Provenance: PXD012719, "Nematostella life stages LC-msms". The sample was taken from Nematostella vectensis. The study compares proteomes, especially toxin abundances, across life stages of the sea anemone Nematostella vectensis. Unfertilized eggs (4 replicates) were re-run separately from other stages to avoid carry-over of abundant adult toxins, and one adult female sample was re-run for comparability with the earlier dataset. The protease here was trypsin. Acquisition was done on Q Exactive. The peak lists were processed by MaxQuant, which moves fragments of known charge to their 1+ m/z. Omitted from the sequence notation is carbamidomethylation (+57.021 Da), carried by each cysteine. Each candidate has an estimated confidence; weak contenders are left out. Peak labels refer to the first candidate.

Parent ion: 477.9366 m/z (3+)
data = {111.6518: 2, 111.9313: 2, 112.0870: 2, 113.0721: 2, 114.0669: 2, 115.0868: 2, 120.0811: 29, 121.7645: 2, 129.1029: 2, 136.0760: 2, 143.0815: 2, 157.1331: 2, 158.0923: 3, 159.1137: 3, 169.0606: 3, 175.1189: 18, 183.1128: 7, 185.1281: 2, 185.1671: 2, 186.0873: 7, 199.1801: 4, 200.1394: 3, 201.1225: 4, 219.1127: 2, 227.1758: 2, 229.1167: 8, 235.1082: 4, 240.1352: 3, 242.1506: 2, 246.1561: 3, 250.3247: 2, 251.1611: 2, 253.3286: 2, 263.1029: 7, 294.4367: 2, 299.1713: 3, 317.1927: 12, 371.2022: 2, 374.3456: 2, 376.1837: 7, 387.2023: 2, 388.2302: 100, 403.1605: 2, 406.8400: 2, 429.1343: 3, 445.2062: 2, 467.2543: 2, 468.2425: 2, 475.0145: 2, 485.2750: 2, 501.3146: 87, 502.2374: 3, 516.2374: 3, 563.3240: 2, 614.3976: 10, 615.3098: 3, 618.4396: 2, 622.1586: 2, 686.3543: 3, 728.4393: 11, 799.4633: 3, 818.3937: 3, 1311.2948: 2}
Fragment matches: 175.1189 is y1, 246.1561 is y2, 317.1927 is y3, 388.2302 is y4, 501.3146 is y5, 251.1611 is y5++, 614.3976 is y6, 728.4393 is y7, 229.1167 is b2, 376.1837 is b3, 818.3937 is b8, 158.0923 is y1-NH3, 371.2022 is y4-NH3, 615.3098 is b6-H2O, 686.3543 is b7-H2O, 201.1225 is a2, 115.0868 is internal AA-CO, 143.0815 is internal AA, 157.1331 is internal IA-CO, 185.1281 is internal IA, 186.0873 is internal AN, 199.1801 is internal II-CO, 219.1127 is internal FA, 227.1758 is internal II, 235.1082 is internal DF-CO, 263.1029 is internal DF, 299.1713 is internal ANI, 112.0870 is immonium R-NH3, 120.0811 is immonium F
First choice: IDFASVANIIAAAR
How sure: near certain
Also possible: none found
PTMs: none | Precursor error: -0.1 ppm | Protein: Eukaryotic translation initiation factor 3 subunit K (v1g170558, A7SGZ5) | Protein positions: 203-216 | Taxon: Nematostella vectensis | Measured neutral mass: 1430.788 Da | Order taken from the database: I1-D2, A4-A7